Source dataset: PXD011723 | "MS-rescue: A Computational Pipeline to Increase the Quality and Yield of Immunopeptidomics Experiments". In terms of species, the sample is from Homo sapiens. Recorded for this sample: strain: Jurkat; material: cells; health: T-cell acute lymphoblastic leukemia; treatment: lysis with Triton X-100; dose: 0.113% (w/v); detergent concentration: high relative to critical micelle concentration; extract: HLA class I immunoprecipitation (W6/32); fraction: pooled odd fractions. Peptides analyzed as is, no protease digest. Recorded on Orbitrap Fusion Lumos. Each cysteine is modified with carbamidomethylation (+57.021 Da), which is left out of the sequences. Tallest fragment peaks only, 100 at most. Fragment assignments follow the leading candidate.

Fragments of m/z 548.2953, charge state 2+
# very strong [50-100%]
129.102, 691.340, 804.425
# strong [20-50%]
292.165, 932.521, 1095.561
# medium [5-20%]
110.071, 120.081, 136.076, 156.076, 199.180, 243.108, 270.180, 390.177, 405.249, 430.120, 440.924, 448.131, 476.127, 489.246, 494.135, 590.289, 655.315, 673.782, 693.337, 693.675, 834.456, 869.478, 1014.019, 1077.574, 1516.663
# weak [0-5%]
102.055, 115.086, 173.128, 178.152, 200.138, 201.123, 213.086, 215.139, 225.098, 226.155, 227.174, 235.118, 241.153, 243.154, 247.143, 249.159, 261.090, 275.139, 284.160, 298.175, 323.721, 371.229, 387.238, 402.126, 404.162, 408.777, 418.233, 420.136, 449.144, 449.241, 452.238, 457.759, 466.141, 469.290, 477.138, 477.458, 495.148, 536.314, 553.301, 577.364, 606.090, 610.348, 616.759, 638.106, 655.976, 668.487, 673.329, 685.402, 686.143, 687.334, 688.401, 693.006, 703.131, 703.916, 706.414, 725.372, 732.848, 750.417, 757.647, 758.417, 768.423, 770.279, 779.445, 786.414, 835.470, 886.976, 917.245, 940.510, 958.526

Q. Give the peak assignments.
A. 804.43 is y7, 691.34 is y6, 292.17 is b2, 932.52 is y8, 405.25 is b3, 136.08 is imm(Y), 156.08 is y1, 390.18 is y3, 120.08 is imm(F), 243.11 is y2, 110.07 is imm(H), 590.29 is y5, 489.25 is y4, 173.13 is TV-CO internal, 673.33 is y6-H2O, 786.41 is y7-H2O, 275.14 is b2-NH3, 835.47 is b7-H2O, 940.51 is b8, 201.12 is TV internal, 706.41 is b6, 247.14 is VF internal, 688.40 is b6-H2O, 225.10 is y2-H2O, 457.76 is y8-H2O++, 387.24 is b3-H2O, 449.24 is TTVF internal, 215.14 is IT internal

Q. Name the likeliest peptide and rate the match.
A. YKITTVFSH
Posterior probability: 0.99
Not ruled out: -

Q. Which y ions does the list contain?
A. y1, y2, y3, y4, y5, y6, y7 and y8.

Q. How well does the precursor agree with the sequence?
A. m/z calculated: 548.2953. Resulting error: 0.0 ppm.

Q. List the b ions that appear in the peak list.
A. b2, b3, b6 and b8.